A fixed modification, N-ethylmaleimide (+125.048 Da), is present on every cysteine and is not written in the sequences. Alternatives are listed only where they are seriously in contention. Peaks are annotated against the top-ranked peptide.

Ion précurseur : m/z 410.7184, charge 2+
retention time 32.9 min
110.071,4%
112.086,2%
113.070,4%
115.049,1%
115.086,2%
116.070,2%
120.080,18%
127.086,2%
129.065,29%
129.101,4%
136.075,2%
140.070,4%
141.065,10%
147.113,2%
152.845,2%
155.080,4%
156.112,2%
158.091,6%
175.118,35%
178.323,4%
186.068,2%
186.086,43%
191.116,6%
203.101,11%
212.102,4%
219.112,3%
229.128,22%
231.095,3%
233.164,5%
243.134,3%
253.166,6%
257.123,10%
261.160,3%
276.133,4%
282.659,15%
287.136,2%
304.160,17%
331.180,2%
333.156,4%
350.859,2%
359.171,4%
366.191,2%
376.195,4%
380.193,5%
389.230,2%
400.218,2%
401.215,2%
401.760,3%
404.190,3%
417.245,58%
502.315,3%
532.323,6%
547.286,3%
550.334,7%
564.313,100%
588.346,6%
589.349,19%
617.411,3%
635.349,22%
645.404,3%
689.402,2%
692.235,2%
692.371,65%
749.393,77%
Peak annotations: y(4)+ at 564.313, y(7)+ at 749.393, y(6)+ at 692.371, y(3)+ at 417.245, b(3)+ at 186.086, y(1)+ at 175.118, b(2)+ at 129.065, y(5)+ at 635.349, a(4)+ at 229.128, Imm-F at 120.080, y(2)+ at 304.160, y(4)++ at 282.659, b(4)+ at 257.123, a(3)+ at 158.091, internal-AF-CO at 191.116, internal-FL-CO at 233.164, a(5)+ at 376.195, internal-GAF at 276.133, internal-GGAF at 333.156, internal-FL at 261.160, internal-LE at 243.134, internal-AF at 219.112, y(4)-NH3+ at 547.286, b(5)+ at 404.190, y(3)-NH3+ at 400.218, y(2)-NH3+ at 287.136, y(7)-H2O++ at 366.191, Imm-R-NH3 at 112.086, internal-GG at 115.049
Matches:
- AGGAFLER (almost certain)
Modifications: none | Error: -2.0 ppm | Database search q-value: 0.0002 | Stretches of unproven order: none

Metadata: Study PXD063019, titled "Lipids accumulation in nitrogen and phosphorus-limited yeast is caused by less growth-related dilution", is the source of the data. Species in the dataset: Yarrowia lipolytica and Rhodotorula toruloides. The enzyme used for digestion was trypsin. The peptide ions were fragmented by HCD.